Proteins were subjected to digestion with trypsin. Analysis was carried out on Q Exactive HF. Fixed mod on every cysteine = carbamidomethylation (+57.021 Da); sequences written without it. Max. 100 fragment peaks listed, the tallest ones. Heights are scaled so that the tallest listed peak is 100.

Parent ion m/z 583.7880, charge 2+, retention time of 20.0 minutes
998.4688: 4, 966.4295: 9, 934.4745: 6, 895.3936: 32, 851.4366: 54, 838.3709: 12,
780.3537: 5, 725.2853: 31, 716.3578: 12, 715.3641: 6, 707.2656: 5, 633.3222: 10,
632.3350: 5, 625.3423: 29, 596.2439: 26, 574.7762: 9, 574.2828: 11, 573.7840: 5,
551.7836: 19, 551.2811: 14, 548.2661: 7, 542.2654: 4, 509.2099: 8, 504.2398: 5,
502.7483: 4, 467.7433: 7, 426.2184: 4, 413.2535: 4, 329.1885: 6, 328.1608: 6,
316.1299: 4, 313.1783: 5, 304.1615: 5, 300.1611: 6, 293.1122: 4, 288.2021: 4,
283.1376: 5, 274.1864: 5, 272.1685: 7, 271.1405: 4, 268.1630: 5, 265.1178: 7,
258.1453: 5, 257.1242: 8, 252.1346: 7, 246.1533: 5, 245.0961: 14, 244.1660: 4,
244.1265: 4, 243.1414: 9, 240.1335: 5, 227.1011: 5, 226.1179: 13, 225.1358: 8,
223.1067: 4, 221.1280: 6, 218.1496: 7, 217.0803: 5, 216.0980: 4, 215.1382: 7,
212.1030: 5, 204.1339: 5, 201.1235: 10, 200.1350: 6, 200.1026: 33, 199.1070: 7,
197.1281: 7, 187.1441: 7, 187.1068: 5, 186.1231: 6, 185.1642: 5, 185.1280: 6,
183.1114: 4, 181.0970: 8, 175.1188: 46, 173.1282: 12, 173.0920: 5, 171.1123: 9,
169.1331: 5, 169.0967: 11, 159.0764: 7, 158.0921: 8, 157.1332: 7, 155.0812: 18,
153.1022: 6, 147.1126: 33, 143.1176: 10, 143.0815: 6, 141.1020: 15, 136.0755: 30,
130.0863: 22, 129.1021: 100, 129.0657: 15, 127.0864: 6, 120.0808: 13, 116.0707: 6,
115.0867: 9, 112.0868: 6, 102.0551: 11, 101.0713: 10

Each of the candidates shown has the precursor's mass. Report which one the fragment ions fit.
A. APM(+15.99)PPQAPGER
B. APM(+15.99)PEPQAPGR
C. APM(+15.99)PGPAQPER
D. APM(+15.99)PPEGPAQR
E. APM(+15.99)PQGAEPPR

APM(+15.99)PEPQAPGR, listed as B.

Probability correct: 0.98
Peak labels: y8 at 851.4366, y1 at 175.1188, y6 at 625.3423, precursor-CH4SO++ at 551.7836, a2 at 141.1020, b8 at 838.3709, b2 at 169.0967, Imm-E at 102.0551, Imm-Q at 101.0713, precursor-H2O++ at 574.7762, y1-NH3 at 158.0921, b3-CH4SO at 252.1346, y10++ at 548.2661, y3 at 329.1885, Imm-R-NH3 at 112.0868, y9-CH4SO at 934.4745, y6++ at 313.1783, b3 at 316.1299, y9 at 998.4688, y8++ at 426.2184